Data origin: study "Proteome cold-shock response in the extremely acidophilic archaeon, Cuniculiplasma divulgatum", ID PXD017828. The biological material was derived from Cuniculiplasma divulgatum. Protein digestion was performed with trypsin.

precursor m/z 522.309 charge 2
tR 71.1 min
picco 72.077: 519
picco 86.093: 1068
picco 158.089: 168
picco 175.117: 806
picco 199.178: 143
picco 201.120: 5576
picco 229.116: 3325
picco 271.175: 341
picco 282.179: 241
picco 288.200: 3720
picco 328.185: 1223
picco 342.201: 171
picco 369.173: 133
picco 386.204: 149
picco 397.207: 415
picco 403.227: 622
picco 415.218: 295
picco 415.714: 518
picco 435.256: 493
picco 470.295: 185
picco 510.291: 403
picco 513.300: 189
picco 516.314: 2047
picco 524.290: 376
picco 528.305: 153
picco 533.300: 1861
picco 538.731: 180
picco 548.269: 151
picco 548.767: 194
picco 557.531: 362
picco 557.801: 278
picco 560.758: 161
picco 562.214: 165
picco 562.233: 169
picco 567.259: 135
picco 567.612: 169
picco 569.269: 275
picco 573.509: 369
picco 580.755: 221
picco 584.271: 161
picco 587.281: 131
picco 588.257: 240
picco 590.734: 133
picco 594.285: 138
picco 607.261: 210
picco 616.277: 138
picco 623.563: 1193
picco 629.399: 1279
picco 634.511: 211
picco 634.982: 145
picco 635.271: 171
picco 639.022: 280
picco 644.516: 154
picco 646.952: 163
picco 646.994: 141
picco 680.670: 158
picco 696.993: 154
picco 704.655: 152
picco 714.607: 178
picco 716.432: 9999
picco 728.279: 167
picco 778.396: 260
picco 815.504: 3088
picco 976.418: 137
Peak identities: {"175.12": "y1", "288.20": "y2", "403.23": "y3", "516.31": "y4", "629.40": "y5", "716.43": "y6", "815.50": "y7", "229.12": "b2", "328.19": "b3", "415.22": "b4", "528.31": "b5", "271.18": "y2-17", "386.20": "y3-17", "397.21": "b4-18", "510.29": "b5-18", "201.12": "a2", "513.30": "precursor-18^2+", "342.20": "internal ILD"}
Interpretation: DLVSILDIR
Reliability: 99%
Monoisotopic mass: 1042.6023 Da | Share of listed intensity explained: 72% | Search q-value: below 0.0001 | Organism: Cuniculiplasma divulgatum | Measured neutral mass: 1042.603 Da | Residues whose order the peaks leave open: D1-L2